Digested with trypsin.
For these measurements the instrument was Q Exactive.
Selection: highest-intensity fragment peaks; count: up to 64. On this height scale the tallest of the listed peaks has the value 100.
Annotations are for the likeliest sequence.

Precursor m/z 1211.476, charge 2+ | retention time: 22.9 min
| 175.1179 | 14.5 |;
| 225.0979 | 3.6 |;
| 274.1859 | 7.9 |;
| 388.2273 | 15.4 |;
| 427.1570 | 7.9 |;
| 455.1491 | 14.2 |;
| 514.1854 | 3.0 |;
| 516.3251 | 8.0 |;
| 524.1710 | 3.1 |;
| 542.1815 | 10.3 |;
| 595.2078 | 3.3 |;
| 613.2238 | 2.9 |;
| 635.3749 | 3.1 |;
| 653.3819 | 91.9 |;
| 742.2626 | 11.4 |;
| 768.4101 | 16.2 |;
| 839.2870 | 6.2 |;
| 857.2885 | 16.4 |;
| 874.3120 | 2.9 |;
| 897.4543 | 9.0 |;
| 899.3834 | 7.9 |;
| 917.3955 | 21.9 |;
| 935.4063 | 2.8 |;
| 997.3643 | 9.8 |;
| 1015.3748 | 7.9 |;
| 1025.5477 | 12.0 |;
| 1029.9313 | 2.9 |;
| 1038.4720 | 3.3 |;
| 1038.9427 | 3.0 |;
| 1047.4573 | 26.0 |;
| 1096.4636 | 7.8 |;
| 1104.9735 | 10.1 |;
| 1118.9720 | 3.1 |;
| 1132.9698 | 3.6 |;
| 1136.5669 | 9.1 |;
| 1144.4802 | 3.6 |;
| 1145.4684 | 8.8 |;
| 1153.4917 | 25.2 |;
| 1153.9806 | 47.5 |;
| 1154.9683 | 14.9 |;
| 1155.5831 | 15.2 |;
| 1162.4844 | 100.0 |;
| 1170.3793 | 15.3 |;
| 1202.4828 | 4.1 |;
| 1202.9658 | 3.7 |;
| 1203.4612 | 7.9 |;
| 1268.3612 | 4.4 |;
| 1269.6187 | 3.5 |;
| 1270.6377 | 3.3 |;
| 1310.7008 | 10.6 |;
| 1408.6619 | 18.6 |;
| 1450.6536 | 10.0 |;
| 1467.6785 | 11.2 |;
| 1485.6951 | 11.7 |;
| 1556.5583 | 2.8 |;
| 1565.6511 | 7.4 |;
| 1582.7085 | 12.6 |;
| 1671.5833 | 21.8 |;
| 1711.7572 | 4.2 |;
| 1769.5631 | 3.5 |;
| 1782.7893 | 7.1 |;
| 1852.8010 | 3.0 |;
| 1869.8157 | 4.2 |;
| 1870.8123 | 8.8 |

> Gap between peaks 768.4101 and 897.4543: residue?
Spacing 129.0442 -> glutamate (E), residue mass 129.0426.

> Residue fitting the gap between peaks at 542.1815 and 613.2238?
Subtraction gives 71.0423, which matches the residue mass of alanine (A) (71.0371).

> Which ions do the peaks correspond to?
  1162.4844 precursor-H3PO4 2+
  653.3819 y5
  1153.9806 y19 2+
  1047.4573 y18-H3PO4 2+
  1671.5833 b15-H3PO4
  857.2885 b8
  768.4101 y6
  388.2273 y3
  1170.3793 b11-H3PO4
  175.1179 y1
  455.1491 b4
  1582.7085 y13-H3PO4
  1025.5477 y8
  742.2626 b7
  1467.6785 y12-H3PO4
  542.1815 b5
  1104.9735 y19-H3PO4 2+
  1136.5669 y9-H2O
  897.4543 y7
  1870.8123 y16-H3PO4 M+1
  1145.4684 y19-NH3 2+
  516.3251 y4
  427.1570 a4
  274.1859 y2
  1203.4612 precursor-NH3 2+ M+1
  1096.4636 y18 2+
  1565.6511 y12
  1782.7893 y15-H3PO4
  839.2870 b8-H2O
  1268.3612 b11
  1869.8157 y16-H3PO4
  1711.7572 y14-H3PO4
  1202.4828 precursor-H2O 2+
  1202.9658 precursor-NH3 2+
  225.0979 int. SH
  1269.6187 y10
  1769.5631 b15
  595.2078 b6-H2O
  524.1710 b5-H2O
  514.1854 a5
  613.2238 b6
  1556.5583 b14-H3PO4
  935.4063 y16-H3PO4 2+

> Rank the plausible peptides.
DDSHSAEDS(ph)EDEKEDHKNVR [0.99]